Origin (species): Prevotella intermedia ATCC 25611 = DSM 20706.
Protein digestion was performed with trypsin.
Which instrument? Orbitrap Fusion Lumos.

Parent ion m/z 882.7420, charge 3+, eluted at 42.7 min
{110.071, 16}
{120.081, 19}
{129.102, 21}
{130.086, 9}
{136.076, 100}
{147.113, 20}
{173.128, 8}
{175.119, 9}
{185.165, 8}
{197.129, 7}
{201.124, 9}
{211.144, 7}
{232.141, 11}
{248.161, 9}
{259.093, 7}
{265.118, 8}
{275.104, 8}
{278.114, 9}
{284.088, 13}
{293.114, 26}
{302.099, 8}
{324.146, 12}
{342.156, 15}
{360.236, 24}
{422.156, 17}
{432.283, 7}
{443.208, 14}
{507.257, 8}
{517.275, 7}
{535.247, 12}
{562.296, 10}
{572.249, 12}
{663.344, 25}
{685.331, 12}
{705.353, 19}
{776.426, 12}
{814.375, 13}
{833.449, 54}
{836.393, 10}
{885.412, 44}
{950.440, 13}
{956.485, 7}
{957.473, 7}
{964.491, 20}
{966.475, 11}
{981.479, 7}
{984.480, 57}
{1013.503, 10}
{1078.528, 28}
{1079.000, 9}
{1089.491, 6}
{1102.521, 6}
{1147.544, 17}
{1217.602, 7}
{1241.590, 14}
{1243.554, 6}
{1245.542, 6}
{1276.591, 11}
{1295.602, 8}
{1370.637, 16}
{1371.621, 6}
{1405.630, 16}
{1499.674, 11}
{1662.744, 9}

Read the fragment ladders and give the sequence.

A precursor at m/z 882.7420 with charge 3+ means a neutral mass of 2645.204 Da.

Reading from the C-terminal end, the y series starts at water plus a proton (19.018):
y1 147.113: +128.095 = K
y3 360.236: +213.123 = possibly G + R, or N + V
y5 562.296: +202.060 = possibly A + M, or D + S
y6 663.344: +101.048 = T
y7 776.426: +113.082 = L/I
y8 833.449: +57.023 = G
y9 964.491: +131.042 = M
y10 1078.528: +114.037 = N
y11 1241.590: +163.062 = Y
y12 1370.637: +129.047 = E
y13 1499.674: +129.037 = E
y14 1662.744: +163.070 = Y
From the last y ion to the intact peptide (MH+): 983.47 = a gap (residues unknown)

Stepping through the b ions from the N-terminus, beginning from a proton (1.007):
b(n) 342.156: +341.149 = a gap (residues unknown)
b(n) 443.208: +101.052 = T
b(n) 572.249: +129.041 = E
b(n) 685.331: +113.082 = L/I
b(n) 814.375: +129.044 = E
b(n) 885.412: +71.037 = A
b(n) 984.480: +99.068 = V
b(n) 1147.544: +163.064 = Y
b(n) 1276.591: +129.047 = E
b(n) 1405.630: +129.039 = E

So far the sequence reads [341.149 Da]TELEAVYEEYNMGLT[202.060 Da][213.123 Da]K, with masses in place of the unread parts. L stands for leucine or isoleucine, which have the same mass.

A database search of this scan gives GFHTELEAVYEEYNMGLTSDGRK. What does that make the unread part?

- GFH: calculated 341.149, observed 341.149
- SD: calculated 202.059, observed 202.060
- GR: calculated 213.123, observed 213.123
Its calculated mass is 2645.207 Da, and the precursor gives 2645.204.

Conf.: confident, 99%
Ions assigned: 110.07 -> immonium H; 120.08 -> immonium F; 129.10 -> y1-H2O; 130.09 -> y1-NH3; 136.08 -> immonium Y; 147.11 -> y1; 259.09 -> int EE; 265.12 -> int YE-CO; 275.10 -> int YE-H2O; 278.11 -> int YN; 293.11 -> int YE; 324.15 -> b3-H2O; 342.16 -> b3; 360.24 -> y3; 422.16 -> int YEE; 443.21 -> b4; 562.30 -> y5; 572.25 -> b5; 663.34 -> y6; 685.33 -> b6; 776.43 -> y7; 814.38 -> b7; 833.45 -> y8; 885.41 -> b8; 956.49 -> a9; 964.49 -> y9; 966.48 -> b9-H2O; 984.48 -> b9; 1078.53 -> y10; 1102.52 -> y19++; 1147.54 -> b10; 1241.59 -> y11; 1276.59 -> b11; 1370.64 -> y12; 1405.63 -> b12; 1499.67 -> y13; 1662.74 -> y14